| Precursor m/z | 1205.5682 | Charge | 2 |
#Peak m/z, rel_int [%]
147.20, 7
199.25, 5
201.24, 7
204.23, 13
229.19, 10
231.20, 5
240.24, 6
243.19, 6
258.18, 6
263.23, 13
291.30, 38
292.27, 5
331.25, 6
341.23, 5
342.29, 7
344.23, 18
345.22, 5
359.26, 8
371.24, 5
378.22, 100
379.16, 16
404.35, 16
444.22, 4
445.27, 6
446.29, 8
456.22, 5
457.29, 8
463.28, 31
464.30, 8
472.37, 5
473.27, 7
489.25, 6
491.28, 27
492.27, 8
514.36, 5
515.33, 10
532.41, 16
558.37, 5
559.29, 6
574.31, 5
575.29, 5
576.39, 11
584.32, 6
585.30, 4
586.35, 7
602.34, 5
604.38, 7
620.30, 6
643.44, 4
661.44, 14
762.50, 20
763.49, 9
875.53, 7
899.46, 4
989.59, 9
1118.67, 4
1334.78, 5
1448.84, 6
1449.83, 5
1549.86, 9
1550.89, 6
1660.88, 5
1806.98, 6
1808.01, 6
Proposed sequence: FDDLIEQTNESENLTEQISGK - 0.99
Elemental formula: C101H160N26O42 | Calculated monoisotopic mass: 2409.1183 Da | Precursor error: +1.5 ppm | Explained intensity: 69% | Cleavages seen: 17 of 20 | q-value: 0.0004 | Measured neutral mass: 2409.122 Da | Order taken from the database: F1-D2, E6-Q7, E10-S11
Fragment ions: 378.22 b3 | 291.30 y3 | 463.28 a4 | 491.28 b4 | 762.50 y7 | 404.35 y4 | 532.41 y5 | 379.16 b3 13C | 661.44 y6 | 263.23 b2 | 204.23 y2 | 576.39 a5 | 515.33 y5-17 | 989.59 y9 | 763.49 y7 13C | 1549.86 y14 | 492.27 b4 13C | 604.38 b5 | 147.20 y1 | 875.53 y8 | 586.35 b5-18 | 473.27 b4-18 | 1808.01 y16 13C | 1806.98 y16 | 1448.84 y13 | 1550.89 y14 13C | 514.36 y5-18 | 1334.78 y12 | 1660.88 y15-17 | 1449.83 y13 13C | 1118.67 y10 | 643.44 y6-18

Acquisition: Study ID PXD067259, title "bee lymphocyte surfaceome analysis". In terms of species, the sample is from Apis mellifera. Recorded for this sample: material: hemocytes; extract: cell-surface tryptic shaving peptides. Protein digestion was performed with trypsin. Setup: Orbitrap Exploris 240, HCD. The fragment scans are low resolution (about ±0.5 m/z).